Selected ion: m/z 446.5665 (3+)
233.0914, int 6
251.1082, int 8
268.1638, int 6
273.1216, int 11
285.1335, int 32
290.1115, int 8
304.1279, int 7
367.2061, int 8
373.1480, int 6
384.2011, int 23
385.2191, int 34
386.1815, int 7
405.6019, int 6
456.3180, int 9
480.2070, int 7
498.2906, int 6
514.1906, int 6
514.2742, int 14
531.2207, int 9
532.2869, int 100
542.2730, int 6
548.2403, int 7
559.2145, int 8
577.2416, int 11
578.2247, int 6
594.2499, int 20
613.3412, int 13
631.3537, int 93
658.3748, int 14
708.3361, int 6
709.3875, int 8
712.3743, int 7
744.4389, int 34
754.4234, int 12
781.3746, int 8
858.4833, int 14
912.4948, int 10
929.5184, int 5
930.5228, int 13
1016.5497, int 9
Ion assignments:
y(3): 385.2191
y(4): 532.2869
y(5): 631.3537
y(6): 744.4389
y(7): 858.4833
y(8): 929.5184
y(9): 1016.5497
b(5): 480.2070
b(6): 594.2499
y(3)-H2O: 367.2061
y(4)-H2O: 514.2742
y(5)-H2O: 613.3412
y(8)-NH3: 912.4948
b(3)-H2O: 304.1279
FH internal: 285.1335
VFH internal: 384.2011
FHT internal: 386.1815
Matches:
1. TGYSANIVFHTK (99%)
Mass error: +0.1 ppm | Matched intensity: 70% | Cleavages seen: 7 of 11 | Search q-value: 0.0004 | Organism: Mus musculus | Neutral mass: 1336.678 Da | Stretches of unproven order: T1-Y3, H10-K12

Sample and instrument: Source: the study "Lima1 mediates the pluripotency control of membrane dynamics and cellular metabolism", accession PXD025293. The sample was prepared from Mus musculus. Experimental condition: treatment: proximity-dependent biotinylation of Lima1 interactors; extract: anti-biotin antibody enrichment of biotinylated peptides. Proteins were cut into peptides with trypsin. Source instrument: timsTOF Pro. Multiply charged fragments may be listed at their singly charged m/z, since the data were charge-deconvoluted.